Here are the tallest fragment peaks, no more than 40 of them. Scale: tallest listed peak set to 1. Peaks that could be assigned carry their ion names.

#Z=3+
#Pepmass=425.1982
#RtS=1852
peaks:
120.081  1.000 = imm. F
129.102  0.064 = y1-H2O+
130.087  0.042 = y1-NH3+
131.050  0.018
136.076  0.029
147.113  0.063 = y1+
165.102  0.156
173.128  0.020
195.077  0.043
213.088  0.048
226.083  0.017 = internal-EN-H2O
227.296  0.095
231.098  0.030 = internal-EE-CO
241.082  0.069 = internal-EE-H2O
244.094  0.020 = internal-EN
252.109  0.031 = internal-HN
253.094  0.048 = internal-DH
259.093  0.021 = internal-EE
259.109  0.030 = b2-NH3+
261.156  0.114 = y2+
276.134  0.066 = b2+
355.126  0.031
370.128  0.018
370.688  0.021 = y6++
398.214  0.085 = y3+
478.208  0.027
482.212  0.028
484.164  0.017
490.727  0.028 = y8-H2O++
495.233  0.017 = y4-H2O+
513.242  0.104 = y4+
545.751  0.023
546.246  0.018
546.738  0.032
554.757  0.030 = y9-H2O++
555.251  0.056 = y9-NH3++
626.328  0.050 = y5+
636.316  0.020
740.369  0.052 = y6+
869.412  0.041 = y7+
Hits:
1) FQEENLDHNK [firm]
Modified residues: none
Calculated monoisotopic mass: 1272.5735 Da
Precursor mass error: -0.6 ppm
Explained intensity: 77%
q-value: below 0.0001

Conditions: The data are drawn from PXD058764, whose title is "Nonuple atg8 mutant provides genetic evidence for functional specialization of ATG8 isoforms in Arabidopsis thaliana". Source species: Arabidopsis thaliana. Recorded for this sample: strain: Col-0; material: seedlings, 7-day-old; extract: streptavidin pull-down of biotinylated proteins, on-bead trypsin digest. Proteolysis: trypsin. Recorded with HCD fragmentation (instrument: Orbitrap Exploris 480).